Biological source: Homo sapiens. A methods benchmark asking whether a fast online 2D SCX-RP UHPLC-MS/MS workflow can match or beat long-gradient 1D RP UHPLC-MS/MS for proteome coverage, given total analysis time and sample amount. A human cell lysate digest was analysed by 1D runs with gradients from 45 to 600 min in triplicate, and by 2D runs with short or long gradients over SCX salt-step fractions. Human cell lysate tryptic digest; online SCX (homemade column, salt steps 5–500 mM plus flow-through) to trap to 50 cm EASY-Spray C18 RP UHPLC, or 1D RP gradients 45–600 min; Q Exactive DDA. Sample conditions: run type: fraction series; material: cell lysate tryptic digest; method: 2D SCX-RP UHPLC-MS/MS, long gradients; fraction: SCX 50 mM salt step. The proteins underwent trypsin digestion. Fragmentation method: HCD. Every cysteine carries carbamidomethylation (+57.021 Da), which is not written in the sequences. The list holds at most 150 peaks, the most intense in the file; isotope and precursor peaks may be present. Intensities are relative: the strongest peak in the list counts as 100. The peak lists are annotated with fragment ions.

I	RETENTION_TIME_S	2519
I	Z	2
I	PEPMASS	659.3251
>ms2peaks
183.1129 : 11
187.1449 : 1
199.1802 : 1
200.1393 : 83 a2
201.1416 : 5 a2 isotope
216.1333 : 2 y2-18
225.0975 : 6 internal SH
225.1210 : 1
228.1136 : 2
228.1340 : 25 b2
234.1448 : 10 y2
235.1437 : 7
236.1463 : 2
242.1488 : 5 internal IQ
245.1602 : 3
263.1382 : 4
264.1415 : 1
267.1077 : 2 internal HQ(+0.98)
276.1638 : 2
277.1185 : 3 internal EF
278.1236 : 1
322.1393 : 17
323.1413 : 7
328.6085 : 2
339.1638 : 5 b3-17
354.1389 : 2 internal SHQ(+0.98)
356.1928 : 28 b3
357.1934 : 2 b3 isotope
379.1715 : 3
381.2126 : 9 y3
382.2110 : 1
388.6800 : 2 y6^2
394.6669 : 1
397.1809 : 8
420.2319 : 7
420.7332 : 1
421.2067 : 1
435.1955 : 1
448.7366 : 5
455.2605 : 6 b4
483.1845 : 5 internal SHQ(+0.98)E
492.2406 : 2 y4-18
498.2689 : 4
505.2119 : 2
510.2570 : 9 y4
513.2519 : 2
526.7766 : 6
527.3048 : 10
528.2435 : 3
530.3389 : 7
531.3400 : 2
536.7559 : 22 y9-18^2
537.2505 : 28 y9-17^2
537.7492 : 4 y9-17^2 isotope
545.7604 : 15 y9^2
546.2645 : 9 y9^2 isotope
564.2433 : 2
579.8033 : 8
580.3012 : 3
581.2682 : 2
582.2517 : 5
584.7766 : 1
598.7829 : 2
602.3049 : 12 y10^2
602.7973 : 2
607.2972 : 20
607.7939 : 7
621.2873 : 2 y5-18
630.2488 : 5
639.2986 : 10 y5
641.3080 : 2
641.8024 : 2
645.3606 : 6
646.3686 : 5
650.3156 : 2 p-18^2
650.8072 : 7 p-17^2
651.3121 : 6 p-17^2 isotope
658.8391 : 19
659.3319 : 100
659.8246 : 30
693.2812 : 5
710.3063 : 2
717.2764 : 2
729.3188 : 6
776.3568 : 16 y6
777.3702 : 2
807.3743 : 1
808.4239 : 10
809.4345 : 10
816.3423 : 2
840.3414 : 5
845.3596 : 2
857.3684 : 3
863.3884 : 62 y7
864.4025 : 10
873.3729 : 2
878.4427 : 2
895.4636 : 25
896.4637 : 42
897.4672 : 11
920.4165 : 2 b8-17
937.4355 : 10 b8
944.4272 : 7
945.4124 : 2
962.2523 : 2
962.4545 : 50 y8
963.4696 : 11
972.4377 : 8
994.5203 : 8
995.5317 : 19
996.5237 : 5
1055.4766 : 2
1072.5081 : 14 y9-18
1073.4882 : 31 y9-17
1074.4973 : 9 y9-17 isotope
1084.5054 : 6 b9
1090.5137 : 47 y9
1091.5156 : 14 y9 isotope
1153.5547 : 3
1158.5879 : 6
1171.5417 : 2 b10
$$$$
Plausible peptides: {"NIQVSHQ(+0.98)EFSK": "99%"}
Modified residues: deamidation on Q7
Molecular formula: C57H88N16O20
Mass error: -0.3 ppm
Bonds covered: 10 of 10
From protein: Programmed cell death 6-interacting protein (PDCD6IP, Q8WUM4)
Position in protein: 628-638
Protein's organism: Homo sapiens
Neutral mass: 1316.636 Da
Stretches of unproven order: none